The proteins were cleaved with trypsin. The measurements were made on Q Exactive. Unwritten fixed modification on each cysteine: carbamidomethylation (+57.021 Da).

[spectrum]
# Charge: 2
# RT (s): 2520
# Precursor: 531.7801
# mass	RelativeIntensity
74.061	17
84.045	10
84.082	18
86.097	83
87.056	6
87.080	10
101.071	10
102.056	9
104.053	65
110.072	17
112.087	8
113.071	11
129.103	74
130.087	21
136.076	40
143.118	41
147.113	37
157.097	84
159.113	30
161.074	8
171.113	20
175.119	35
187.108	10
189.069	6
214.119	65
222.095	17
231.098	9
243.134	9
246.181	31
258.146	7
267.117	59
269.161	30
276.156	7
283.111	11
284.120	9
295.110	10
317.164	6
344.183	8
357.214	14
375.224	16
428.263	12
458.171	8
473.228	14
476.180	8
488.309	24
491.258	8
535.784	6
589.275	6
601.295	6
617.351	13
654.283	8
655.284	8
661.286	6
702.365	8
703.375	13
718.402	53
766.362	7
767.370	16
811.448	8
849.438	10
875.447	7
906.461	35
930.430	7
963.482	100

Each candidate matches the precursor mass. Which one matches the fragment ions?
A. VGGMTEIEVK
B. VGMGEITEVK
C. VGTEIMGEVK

The answer is A.

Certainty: 99%
Interpreted peaks: {"immonium T": 74.061, "immonium E-H2O": 84.045, "immonium K-NH3": 84.082, "immonium L/I": 86.097, "immonium E": 102.056, "immonium M": 104.053, "a2": 129.103, "y1-NH3": 130.087, "y1": 147.113, "b2": 157.097, "int GM-CO": 161.074, "int GM": 189.069, "b3": 214.119, "int TE": 231.098, "int EI": 243.134, "y2": 246.181, "int TEI": 344.183, "y3-H2O": 357.214, "y3": 375.224, "int TEIE": 473.228, "y4": 488.309, "y5": 617.351, "y6": 718.402, "y7": 849.438, "y8": 906.461, "y9": 963.482}